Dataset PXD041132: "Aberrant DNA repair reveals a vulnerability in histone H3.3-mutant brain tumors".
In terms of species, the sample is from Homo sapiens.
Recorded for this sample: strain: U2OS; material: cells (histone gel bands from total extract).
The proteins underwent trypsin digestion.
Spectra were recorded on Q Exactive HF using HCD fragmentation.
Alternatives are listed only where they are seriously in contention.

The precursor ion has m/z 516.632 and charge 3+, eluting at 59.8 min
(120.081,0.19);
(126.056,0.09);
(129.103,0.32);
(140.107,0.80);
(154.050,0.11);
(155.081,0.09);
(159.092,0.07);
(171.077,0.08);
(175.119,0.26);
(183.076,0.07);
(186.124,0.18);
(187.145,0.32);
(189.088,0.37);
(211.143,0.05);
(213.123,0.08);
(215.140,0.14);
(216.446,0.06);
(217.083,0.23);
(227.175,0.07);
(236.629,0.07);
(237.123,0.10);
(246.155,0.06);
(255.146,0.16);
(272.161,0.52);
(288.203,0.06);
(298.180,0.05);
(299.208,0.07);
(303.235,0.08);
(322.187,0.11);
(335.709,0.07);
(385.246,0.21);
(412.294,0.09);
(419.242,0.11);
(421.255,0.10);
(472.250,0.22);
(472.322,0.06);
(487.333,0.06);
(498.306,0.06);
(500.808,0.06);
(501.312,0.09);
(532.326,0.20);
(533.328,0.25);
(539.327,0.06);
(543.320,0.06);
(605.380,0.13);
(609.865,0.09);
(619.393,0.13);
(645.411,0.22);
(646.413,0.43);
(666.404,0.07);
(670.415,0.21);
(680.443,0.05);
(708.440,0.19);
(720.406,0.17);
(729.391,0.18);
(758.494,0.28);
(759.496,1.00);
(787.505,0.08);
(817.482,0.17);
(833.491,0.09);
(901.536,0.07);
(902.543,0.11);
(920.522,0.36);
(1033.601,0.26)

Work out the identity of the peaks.
175.119 [y1]; 322.187 [y2]; 421.255 [y3]; 605.380 [y4]; 720.406 [y5]; 833.491 [y6]; 920.522 [y7]; 1033.601 [y8]; 609.865 [y10^2+]; 666.404 [y11^2+]; 217.083 [b2]; 189.088 [a2]; 299.208 [int(LGK)]; 412.294 [int(LGKL)]; 120.081 [F immonium]

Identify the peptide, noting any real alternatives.
SELGKLSLDK(+56.03)VFR
Certainty: 0.90

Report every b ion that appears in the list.
b2.

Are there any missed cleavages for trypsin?
The enzyme failed to cut after K5, giving a count of 1.